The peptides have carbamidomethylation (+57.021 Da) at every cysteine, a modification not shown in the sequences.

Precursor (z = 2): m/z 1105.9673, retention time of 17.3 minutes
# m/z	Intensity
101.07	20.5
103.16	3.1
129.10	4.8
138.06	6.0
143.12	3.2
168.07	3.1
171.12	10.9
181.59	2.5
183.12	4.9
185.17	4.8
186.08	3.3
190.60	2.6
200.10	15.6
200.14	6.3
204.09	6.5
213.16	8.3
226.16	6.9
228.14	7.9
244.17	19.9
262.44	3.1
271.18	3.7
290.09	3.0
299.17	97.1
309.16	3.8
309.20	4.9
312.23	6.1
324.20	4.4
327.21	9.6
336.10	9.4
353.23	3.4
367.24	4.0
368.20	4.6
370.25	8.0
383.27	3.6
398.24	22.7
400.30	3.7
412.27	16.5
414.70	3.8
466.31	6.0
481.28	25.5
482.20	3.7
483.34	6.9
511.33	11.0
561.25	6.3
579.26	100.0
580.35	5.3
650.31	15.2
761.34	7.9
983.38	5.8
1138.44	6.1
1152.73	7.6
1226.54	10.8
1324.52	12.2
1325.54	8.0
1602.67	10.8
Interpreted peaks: 101.07 = immonium Q, 129.10 = y1-H2O, 143.12 = a2, 171.12 = b2, 200.10 = AQ internal, 228.14 = QV internal, 244.17 = y2, 271.18 = a3, 299.17 = b3, 398.24 = b4, 481.28 = y5-H3PO4, 482.20 = y4, 511.33 = b5, 561.25 = y5-H2O, 579.26 = y5, 580.35 = b6-H2O, 1138.44 = y10
Call: VAQVLSCEGEDEDEAPGT[+79.9663]PK - highly likely
Modified residues: phosphorylation on T18; Precursor error: +5.2 ppm; Intensity explained: 60%; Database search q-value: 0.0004; Protein's organism: Mus musculus; Residues whose order the peaks leave open: V1-A2, S6-E10, D11-A15, G17-T18, P19-K20

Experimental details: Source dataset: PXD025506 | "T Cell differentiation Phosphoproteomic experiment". Species of origin: Mus musculus. Recorded for this sample: strain: D10.G4.1 T cell line; material: CD4+ T cells; time: 10 min; medium: RPMI 1640 with 10% fetal bovine serum and IL-2; extract: Fe-NTA phosphopeptide enrichment of tryptic digest. enzyme=trypsin. The mass spectrometer used for acquisition was Q Exactive HF.